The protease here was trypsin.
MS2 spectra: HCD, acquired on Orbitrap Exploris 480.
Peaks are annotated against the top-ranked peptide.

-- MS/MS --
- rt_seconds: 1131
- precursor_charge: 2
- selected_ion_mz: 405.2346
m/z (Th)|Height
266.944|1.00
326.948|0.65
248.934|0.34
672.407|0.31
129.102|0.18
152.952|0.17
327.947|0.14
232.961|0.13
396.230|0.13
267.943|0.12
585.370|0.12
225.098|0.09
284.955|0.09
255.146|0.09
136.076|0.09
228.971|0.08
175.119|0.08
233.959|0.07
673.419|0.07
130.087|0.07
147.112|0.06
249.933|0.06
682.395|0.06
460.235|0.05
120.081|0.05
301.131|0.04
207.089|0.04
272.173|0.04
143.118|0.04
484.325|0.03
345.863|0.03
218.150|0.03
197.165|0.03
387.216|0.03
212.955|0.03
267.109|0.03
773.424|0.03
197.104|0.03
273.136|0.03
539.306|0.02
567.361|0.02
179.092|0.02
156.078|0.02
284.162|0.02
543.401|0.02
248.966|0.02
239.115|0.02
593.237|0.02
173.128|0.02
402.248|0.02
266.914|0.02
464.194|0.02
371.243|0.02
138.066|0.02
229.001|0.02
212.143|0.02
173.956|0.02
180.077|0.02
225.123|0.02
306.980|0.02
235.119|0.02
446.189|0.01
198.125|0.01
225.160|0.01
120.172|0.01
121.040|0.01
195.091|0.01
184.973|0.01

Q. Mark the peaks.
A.
ion	m/z
y1	175.119
y2	272.173
y3	371.243
y4	484.325
y5	585.370
y6	672.407
b2	225.098
y2-NH3	255.146
y5-H2O	567.361
b2-H2O	207.089
a2	197.104
precursor-H2O(2+)	396.230

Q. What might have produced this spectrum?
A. HSTLVPR 99%

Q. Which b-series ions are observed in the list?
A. b2.